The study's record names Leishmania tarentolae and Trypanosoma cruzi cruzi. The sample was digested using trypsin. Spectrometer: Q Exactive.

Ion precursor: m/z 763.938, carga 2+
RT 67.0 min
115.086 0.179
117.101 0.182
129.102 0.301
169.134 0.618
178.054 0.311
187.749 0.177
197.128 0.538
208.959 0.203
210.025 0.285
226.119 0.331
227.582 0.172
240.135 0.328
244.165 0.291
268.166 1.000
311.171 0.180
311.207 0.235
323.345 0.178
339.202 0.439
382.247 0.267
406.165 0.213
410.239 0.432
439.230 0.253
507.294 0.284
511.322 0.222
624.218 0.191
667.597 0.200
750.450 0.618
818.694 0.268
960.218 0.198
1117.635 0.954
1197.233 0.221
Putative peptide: AAPVAPQAAPAAPVAPK, 0.90
Monoisotopic mass: 1525.8617 Da | Explained intensity: 56% | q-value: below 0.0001 | Neutral mass: 1525.861 Da
What each peak is: 115.086: a2, 129.102: y1-H2O, 240.135: b3, 244.165: y2, 268.166: internal-APV, 311.171: internal-AAPA, 311.207: a4, 339.202: b4, 382.247: a5, 410.239: b5, 507.294: b6, 511.322: y5, 750.450: y8, 1117.635: y12